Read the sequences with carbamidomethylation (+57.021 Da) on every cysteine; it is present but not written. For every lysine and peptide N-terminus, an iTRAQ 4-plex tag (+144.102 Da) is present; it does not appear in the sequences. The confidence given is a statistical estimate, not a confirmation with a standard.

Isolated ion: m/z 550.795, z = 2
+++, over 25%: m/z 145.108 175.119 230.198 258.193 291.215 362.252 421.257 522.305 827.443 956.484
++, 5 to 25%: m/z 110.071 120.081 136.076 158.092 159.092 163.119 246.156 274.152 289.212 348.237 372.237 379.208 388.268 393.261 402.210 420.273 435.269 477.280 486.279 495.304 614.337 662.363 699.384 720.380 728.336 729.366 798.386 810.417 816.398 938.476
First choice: EQFLYTR (very likely)
Modifications: only the fixed ones
Molecular formula: C48[13C]3H77N12[15N]O14
Cleavages seen: 4 of 6
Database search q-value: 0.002
Protein match: Mitochondrial inner membrane m-AAA protease component AFG3L1 (Afg3l1, Q920A7)
Residues: 604-610
Precursor neutral mass: 1099.575 Da
Residues whose order the peaks leave open: F3-L4, Y5-T6
Matched peaks: 120.08 imm(F), 136.08 imm(Y), 145.11 whole tag, 158.09 y1-NH3, 175.12 y1, 246.16 a1, 274.15 b1, 402.21 b2, 662.36 b4, 699.38 y5, 810.42 y6-NH3, 827.44 y6

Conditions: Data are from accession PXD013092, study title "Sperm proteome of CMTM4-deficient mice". Taxonomy: Mus musculus. The sample: material: sperm; itraq mix: Cmtm4 knockout and wild type. Proteolytic enzyme: trypsin. Acquisition was done on Q Exactive.